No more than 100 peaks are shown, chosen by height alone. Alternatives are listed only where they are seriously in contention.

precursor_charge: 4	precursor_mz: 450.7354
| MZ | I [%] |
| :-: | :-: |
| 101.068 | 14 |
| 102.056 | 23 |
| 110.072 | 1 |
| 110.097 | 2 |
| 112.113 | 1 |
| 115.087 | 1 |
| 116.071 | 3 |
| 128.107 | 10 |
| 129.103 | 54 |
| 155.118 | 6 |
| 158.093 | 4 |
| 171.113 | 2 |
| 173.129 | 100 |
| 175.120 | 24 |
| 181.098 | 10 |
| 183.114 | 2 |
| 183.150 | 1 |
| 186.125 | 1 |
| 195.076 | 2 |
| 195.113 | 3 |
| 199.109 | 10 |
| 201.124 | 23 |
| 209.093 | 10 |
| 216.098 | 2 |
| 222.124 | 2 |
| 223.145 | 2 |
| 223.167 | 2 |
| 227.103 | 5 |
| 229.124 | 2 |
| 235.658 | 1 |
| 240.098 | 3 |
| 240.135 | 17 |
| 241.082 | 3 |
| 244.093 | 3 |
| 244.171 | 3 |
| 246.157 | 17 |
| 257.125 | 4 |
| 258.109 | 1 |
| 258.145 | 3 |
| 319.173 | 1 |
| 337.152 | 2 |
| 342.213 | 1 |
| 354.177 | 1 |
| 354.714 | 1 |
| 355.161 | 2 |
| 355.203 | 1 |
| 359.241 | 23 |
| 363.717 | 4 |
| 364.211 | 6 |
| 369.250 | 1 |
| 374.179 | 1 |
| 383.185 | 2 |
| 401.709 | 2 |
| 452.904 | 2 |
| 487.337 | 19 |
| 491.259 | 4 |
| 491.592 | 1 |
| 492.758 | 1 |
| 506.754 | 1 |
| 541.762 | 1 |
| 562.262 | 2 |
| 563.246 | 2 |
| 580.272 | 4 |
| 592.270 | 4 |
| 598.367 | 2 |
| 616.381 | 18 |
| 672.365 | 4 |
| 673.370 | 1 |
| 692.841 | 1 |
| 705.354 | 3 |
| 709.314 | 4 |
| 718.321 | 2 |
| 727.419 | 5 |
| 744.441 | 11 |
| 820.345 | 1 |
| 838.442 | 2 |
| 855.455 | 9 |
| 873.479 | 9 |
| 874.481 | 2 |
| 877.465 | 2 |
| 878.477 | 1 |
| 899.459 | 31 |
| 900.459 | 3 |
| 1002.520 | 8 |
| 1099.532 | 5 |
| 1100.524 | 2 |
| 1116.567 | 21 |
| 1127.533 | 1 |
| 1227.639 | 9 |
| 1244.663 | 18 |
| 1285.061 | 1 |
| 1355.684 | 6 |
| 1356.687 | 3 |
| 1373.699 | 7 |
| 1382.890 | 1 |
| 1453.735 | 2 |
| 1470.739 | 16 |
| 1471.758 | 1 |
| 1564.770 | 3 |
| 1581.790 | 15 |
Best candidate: TVEPEKNEEQEKIAR
Conf.: secure, 99%
Molecular formula: C75H126N22O29; Theoretical neutral mass: 1798.9061 Da; Backbone bonds with an ion: 13 of 14; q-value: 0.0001; Neutral mass: 1798.912 Da; Stretches of unproven order: T1-V2
Peak identities:
mz,ion
102.056,E immonium
158.093,y1-17
173.129,a2
175.120,y1
183.114,b2-18
199.109,int. EP-28
201.124,b2
209.093,int. EP-18
216.098,int. NE-28
227.103,int. EP
235.658,y4-17^2
240.098,int. EQ-18
240.135,int. EK-18
244.093,int. NE
244.171,y4^2
246.157,y2
258.109,int. EQ
258.145,int. EK
342.213,y3-17
359.241,y3
363.717,y6-18^2
364.211,y6-17^2
487.337,y4
492.758,y8-18^2
598.367,y5-18
616.381,y5
727.419,y6-17
744.441,y6
873.479,y7
874.481,y7 iso1
900.459,precursor^2
1002.520,y8
1099.532,y9-17
1116.567,y9
1227.639,y10-17
1244.663,y10
1355.684,y11-18
1356.687,y11-18 iso1
1373.699,y11
1453.735,y12-17
1470.739,y12
1581.790,y13-18

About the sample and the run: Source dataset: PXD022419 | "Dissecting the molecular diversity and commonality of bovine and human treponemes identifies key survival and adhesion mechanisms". Experimental condition: organism: Treponema sp. T19; material: cell pellet. Digestion: trypsin. The instrument in this experiment was Q Exactive.